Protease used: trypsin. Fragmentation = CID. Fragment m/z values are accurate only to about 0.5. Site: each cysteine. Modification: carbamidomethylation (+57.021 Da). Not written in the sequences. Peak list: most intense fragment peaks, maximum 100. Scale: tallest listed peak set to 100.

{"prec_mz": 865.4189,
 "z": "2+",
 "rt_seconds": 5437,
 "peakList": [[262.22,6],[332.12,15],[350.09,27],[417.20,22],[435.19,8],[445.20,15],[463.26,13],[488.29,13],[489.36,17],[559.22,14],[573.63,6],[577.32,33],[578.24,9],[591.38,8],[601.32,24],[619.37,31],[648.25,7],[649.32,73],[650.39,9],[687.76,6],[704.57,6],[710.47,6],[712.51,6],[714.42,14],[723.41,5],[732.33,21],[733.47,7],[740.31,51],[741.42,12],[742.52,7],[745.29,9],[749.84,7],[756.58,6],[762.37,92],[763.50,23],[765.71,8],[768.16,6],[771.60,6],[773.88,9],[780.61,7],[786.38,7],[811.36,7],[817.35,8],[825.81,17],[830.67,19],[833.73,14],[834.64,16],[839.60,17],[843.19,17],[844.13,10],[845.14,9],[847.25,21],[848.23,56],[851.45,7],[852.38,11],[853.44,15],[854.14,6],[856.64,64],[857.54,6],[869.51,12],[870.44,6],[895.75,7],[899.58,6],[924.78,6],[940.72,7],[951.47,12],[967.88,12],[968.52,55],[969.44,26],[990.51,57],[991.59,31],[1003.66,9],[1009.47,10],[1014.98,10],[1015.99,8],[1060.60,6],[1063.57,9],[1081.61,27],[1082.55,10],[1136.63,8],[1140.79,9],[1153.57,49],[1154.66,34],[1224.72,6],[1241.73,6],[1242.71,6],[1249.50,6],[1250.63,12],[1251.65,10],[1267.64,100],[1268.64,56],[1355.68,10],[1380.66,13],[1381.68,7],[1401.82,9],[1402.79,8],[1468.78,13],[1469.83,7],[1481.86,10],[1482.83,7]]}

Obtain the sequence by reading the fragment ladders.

In neutral form, the 2+ precursor at m/z 865.4189 has a mass of 1728.823 Da.

Reading the y ions from the C-terminus, with water plus a proton (19.018) as the start:
y2 262.22: +243.20 = maybe D + K/Q, or E + N, or G + W, or R + S; order not shown
y4 489.36: +227.14 = maybe A + R, or K/Q + V, or L/I + N; order not shown
y5 649.32: +159.96 = C(+57.02)
y6 762.37: +113.05 = L/I
y8 990.51: +228.14 = maybe D + L/I, or E + V, or M + P, or N + N; order not shown
y9 1153.57: +163.06 = Y
y10 1267.64: +114.07 = N
y11 1380.66: +113.02 = L/I
y12 1481.86: +101.20 = T
Subtract the last y ion from the whole peptide (MH+): 247.97 = maybe F + T, or M(+15.99) + T; order not shown

Series: b; read from: N-terminus; start: a proton (1.007):
b? 350.09: +349.08 = maybe W + Y; order not shown
b? 463.26: +113.17 = L/I
b? 577.32: +114.06 = N
b? 740.31: +162.99 = Y
b? 869.51: +129.20 = E
b? 968.52: +99.01 = V
b? 1081.61: +113.09 = L/I
b? 1241.73: +160.12 = C(+57.02)
b? 1355.68: +113.95 = N
b? 1468.78: +113.10 = L/I
Spacing between the final b ion and MH+ minus water: 243.04 = maybe D + K/Q, or E + N, or G + W, or R + S; order not shown

These steps get as far as (247.97 Da)TLNYEVLCNL(243.20 Da), leaving the gaps open. L is written for L/I.

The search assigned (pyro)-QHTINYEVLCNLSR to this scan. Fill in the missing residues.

247.97 = (pyro)-QH (calculated 248.091)
243.20 = SR (calculated 243.133)
Peptide mass: 1728.825 Da (calculated).

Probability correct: 99%
Labelled peaks: y10 1267.64, y6 762.37, y5 649.32, parent-H2O++ 856.64, y8 990.51, y10 13C 1268.64, b8 968.52, b6 740.31, y9 1153.57, y9 13C 1154.66, b5 577.32, y8 13C 991.59, b9 1081.61, b3 350.09, b8 13C 969.44, y6 13C 763.50, y4 489.36, b4-H2O 445.20, b3-H2O 332.12, b5-H2O 559.22, b4 463.26, b12 1468.78, y11 1380.66, b8-NH3 951.47, b7 869.51, y10-NH3 1250.63, b7-NH3 852.38, y12 1481.86, b11 1355.68, y10-NH3 13C 1251.65, b9 13C 1082.55, y5 13C 650.39, b5 13C 578.24, b9-H2O 1063.57, a4 or b7++ 435.19, b12 13C 1469.83, b7-H2O 851.45, y11 13C 1381.68, y12 13C 1482.83, b7 13C 870.44, y2 262.22, b10 1241.73, b6-NH3 723.41